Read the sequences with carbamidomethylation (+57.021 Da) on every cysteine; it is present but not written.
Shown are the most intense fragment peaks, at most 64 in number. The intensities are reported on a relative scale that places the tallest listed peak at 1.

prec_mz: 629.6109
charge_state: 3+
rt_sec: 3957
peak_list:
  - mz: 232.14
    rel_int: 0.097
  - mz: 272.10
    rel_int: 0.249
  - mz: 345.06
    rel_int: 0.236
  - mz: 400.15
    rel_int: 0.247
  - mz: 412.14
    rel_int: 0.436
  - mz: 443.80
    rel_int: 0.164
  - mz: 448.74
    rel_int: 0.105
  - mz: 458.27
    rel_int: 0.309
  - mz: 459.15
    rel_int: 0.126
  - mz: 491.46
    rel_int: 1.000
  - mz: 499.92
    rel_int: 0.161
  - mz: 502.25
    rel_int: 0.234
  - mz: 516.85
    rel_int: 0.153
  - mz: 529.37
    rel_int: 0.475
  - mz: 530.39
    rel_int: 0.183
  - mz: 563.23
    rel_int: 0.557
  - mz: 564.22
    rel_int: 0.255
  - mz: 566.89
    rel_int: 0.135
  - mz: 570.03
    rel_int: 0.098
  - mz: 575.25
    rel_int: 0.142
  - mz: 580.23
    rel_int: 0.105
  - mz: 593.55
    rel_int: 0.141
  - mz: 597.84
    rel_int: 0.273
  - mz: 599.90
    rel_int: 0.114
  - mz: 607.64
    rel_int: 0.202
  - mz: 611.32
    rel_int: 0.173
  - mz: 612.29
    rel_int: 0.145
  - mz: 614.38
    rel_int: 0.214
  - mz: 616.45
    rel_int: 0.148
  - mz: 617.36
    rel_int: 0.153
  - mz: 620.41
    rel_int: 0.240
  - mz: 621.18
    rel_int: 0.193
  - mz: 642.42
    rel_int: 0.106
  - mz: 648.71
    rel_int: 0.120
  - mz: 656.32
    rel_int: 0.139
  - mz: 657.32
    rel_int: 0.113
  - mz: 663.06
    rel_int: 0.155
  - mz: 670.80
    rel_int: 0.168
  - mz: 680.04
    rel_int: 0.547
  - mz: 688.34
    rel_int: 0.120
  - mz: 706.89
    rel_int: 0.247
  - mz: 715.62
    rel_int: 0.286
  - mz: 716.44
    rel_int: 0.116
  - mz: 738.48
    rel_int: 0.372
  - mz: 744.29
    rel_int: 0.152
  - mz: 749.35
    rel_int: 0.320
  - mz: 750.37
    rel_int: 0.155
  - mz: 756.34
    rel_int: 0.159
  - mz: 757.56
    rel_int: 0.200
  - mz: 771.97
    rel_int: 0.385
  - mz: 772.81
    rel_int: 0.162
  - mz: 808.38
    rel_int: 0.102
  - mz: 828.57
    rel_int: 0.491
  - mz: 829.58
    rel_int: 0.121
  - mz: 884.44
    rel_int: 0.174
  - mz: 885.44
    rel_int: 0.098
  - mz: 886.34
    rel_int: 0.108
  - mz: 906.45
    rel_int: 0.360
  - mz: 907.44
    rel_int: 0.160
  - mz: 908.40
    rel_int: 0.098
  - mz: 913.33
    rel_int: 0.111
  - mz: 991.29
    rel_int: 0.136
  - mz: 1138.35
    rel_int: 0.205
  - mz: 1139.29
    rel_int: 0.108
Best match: PGDAAPM(ox)GYDFWYQPR
Confidence: 80%
Alternative assignments: PGDAAP(ox)MGYDFWYQPR 10%
The fragments leave the site open.
Labelled peaks for the leading candidate: 563.23 = y4; 412.14 = b5; 738.48 = y11^2; 749.35 = y5; 564.22 = y4+i; 272.10 = y2; 400.15 = y3; 1138.35 = b11; 750.37 = y5+i; 744.29 = b13^2; 616.45 = y9^2; 656.32 = b7; 991.29 = b10; 1139.29 = b11+i; 448.74 = y6^2; 808.38 = b14^2

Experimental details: The sample derives from Mus musculus. Aortic arches bead-homogenized, digested with the iST kit (30 µg protein); label-free nanoLC-MS/MS on C18 (90 min gradient) with an Orbitrap Fusion Lumos, top-speed CID and ion-trap MS/MS. Sample conditions: material: aortic arch; genotype: Ldlr knockout; medium: high-fat diet; time: 15 weeks of treatment; treatment: control antisense oligonucleotide (ASO-CT). The proteins had been digested by trypsin. Instrument and fragmentation method: Orbitrap Fusion Lumos, CID. MS2 resolution: low (0.5 m/z tolerance).